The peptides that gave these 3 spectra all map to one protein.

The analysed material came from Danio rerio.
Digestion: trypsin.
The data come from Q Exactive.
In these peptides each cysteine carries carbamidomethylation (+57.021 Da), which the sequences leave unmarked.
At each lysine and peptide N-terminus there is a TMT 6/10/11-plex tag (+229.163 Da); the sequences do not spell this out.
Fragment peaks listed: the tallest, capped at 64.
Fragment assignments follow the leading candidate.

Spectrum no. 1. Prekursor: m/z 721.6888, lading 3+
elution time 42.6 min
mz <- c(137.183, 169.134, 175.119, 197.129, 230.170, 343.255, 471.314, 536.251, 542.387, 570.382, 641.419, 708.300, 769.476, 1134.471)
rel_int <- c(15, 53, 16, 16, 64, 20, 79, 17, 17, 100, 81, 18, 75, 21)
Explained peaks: b_3 (570.38), b_4 (641.42), b_2 (471.31), b_5 (769.48), whole tag (230.17), PV-28 internal (169.13), y_10-64 (1134.47), b_1 (343.26), y_6 (708.30), a_3 (542.39), y_4 (536.25), PV internal (197.13), y_1 (175.12)
Likeliest peptide: IQVAQPVVEM[+15.9949]DGDEMTR
Posterior probability: 0.99
Alternatives: none

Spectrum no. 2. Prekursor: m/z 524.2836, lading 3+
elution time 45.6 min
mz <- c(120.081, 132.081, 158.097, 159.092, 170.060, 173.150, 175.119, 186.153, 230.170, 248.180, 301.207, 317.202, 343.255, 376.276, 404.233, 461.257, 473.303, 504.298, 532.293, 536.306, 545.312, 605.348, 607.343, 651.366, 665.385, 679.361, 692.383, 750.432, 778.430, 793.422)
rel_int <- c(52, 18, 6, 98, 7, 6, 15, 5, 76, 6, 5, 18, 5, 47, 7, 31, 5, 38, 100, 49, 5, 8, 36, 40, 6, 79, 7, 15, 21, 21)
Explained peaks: b_4 (532.29), imm(W) (159.09), b_5 (679.36), whole tag (230.17), imm(F) (120.08), y_2 (536.31), y_1 (376.28), a_5 (651.37), a_4 (504.30), y_3 (607.34), b_3 (461.26), y_4 (793.42), b_6 (778.43), b_1 (317.20), a_6 (750.43), b_2 (404.23)
Likeliest peptide: SSGAFVWACK
Posterior probability: 0.99
Alternatives: none

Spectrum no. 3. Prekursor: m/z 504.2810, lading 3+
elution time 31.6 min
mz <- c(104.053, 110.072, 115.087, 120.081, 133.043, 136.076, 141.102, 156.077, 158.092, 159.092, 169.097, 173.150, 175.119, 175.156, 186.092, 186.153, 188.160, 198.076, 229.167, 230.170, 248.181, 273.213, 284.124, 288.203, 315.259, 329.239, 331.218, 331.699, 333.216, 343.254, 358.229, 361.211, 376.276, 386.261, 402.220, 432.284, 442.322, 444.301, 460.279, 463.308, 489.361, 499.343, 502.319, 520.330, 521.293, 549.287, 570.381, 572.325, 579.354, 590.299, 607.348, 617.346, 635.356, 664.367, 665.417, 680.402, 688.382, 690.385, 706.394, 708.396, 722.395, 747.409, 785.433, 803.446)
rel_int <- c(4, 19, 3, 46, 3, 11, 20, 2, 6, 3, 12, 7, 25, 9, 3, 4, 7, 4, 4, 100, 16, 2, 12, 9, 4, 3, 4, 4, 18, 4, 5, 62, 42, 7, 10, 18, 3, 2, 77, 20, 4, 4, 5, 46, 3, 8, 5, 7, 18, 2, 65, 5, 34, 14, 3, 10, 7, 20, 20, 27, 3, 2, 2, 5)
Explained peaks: whole tag (230.17), b_2 (460.28), b_3 (607.35), b_1 (361.21), imm(F) (120.08), y_3 (520.33), y_1 (376.28), y_4 (635.36), b_4 (708.40), PA-28 internal (141.10), y_5 (706.39), y_2 (463.31), b_4-18 (690.39), a_3 (579.35), a_1 (333.22), a_2 (432.28), PA internal (169.10), PAD internal (284.12), a_4 (680.40), y_5-18 (688.38), y_4-18 (617.35), y_6 (803.45), y_3-18 (502.32), imm(M) (104.05), y_6-18 (785.43)
Likeliest peptide: MVFTPADGSK
Posterior probability: 0.99
Alternatives: none

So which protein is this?
Isocitrate dehydrogenase [NADP] (idh2, Q7ZUP6).

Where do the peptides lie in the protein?
IQVAQPVVEMDGDEMTR (42-58), MVFTPADGSK (192-201), SSGAFVWACK (298-307).

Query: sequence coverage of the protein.
Residues covered: 37; residues in the protein: 449; coverage: 8%.